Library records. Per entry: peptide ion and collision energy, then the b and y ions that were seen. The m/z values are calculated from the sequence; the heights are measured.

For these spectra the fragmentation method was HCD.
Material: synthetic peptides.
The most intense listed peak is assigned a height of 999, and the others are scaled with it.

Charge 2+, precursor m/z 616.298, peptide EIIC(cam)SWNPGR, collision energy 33
175.119, int 140 y1
232.140, int 40 y2
243.134, int 450 b2
329.193, int 470 y3
356.218, int 50 b3
438.693, int 90 y7^2
443.236, int 250 y4
495.235, int 40 y8^2
603.281, int 20 b5
629.315, int 300 y5
716.347, int 759 y6
789.360, int 30 b6
876.378, int 999 y7
903.403, int 30 b7
989.462, int 480 y8
1000.456, int 30 b8

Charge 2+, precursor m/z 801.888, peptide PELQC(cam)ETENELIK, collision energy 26
147.113, int 280 y1
227.103, int 999 b2
260.197, int 270 y2
340.187, int 529 b3
373.281, int 150 y3
468.245, int 470 b4
502.324, int 70 y4
568.269, int 20 y9^2
616.366, int 160 y5
628.276, int 160 b5
632.298, int 80 y10^2
688.840, int 260 y11^2
745.409, int 130 y6
753.361, int 40 y12^2
757.319, int 160 b6
846.457, int 370 y7
858.366, int 60 b7
975.499, int 380 y8
987.409, int 120 b8
1101.452, int 80 b9
1135.530, int 989 y9
1230.494, int 250 b10
1263.589, int 460 y10
1343.578, int 160 b11
1376.673, int 539 y11
1456.662, int 70 b12
1505.715, int 70 y12

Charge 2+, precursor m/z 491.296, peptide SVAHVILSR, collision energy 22
175.119, int 50 y1
187.108, int 190 b2
258.145, int 70 b3
262.151, int 50 y2
362.727, int 579 y6^2
375.235, int 110 y3
395.204, int 220 b4
398.245, int 999 y7^2
447.780, int 80 y8^2
488.319, int 360 y4
494.272, int 240 b5
587.388, int 390 y5
607.356, int 60 b6
720.440, int 30 b7
724.446, int 200 y6
795.484, int 290 y7
807.472, int 20 b8

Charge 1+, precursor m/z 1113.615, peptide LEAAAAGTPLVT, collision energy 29
219.134, int 70 y2
243.134, int 60 b2
314.171, int 180 b3
332.218, int 20 y3
385.208, int 170 b4
429.271, int 999 y4
456.245, int 230 b5
527.282, int 220 b6
530.318, int 140 y5
584.304, int 180 b7
587.340, int 30 y6
658.377, int 60 y7
685.352, int 440 b8
729.414, int 40 y8
782.404, int 40 b9
895.488, int 90 b10
994.557, int 70 b11

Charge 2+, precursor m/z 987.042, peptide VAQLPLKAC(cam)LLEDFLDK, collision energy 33
147.113, int 120 y1
171.113, int 180 b2
262.140, int 310 y2
299.171, int 999 b3
375.224, int 130 y3
412.255, int 120 b4
509.308, int 50 b5
522.292, int 180 y4
622.392, int 20 b6
637.319, int 110 y5
676.350, int 90 y11^2
726.400, int 10 b13^2
732.892, int 10 y12^2
766.362, int 100 y6
781.418, int 190 y13^2
821.524, int 40 b8
837.960, int 50 y14^2
879.446, int 100 y7
937.508, int 30 y16^2
981.555, int 30 b9
992.530, int 60 y8
1094.639, int 40 b10
1152.561, int 120 y9
1207.723, int 10 b11
1223.598, int 220 y10
1351.693, int 110 y11
1451.793, int 70 b13
1464.777, int 40 y12
1561.829, int 410 y13
1674.913, int 30 y14
1826.972, int 10 b16